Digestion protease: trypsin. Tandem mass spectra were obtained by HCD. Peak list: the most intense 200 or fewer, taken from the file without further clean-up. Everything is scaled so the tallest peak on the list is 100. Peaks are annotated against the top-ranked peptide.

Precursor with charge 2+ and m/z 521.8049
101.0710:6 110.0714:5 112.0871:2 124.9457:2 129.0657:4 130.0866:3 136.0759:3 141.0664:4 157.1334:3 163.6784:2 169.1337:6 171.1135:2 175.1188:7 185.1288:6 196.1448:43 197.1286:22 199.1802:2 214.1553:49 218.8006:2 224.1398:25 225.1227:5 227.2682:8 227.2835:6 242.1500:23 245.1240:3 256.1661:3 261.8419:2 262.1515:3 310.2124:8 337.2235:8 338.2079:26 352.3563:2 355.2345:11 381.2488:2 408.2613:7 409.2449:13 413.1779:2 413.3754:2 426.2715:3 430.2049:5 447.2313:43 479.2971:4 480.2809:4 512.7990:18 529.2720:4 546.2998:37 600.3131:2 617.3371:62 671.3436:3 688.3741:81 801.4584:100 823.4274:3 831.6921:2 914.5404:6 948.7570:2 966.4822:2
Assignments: 175.1188 y1 +R, 262.1515 y2 +S, 447.2313 y4 +GQ, 546.2998 y5 +V, 617.3371 y6 +A, 688.3741 y7 +A, 801.4584 y8 +L, 914.5404 y9 +L, 242.1500 b2 +QL, 355.2345 b3 +L, 426.2715 b4 +A, 245.1240 y2-NH3, 430.2049 y4-NH3, 529.2720 y5-NH3, 600.3131 y6-NH3, 671.3436 y7-NH3, 224.1398 b2-H2O, 225.1227 b2-NH3, 337.2235 b3-H2O, 338.2079 b3-NH3, 408.2613 b4-H2O, 409.2449 b4-NH3, 479.2971 b5-H2O, 480.2809 b5-NH3, 101.0710 a1, 214.1553 a2, 512.7990 p-H2O++, 157.1334 LA-CO internal, 171.1135 AV internal, 185.1288 LA internal, 256.1661 LAA internal, 112.0871 imm(R-NH3)
Top candidate: QLLAAVGQSR
Certainty: confident
Mods: none
Calculated mass: 1041.5931 Da
Bond coverage: 8 of 9
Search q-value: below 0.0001
Stretches of unproven order: G7-Q8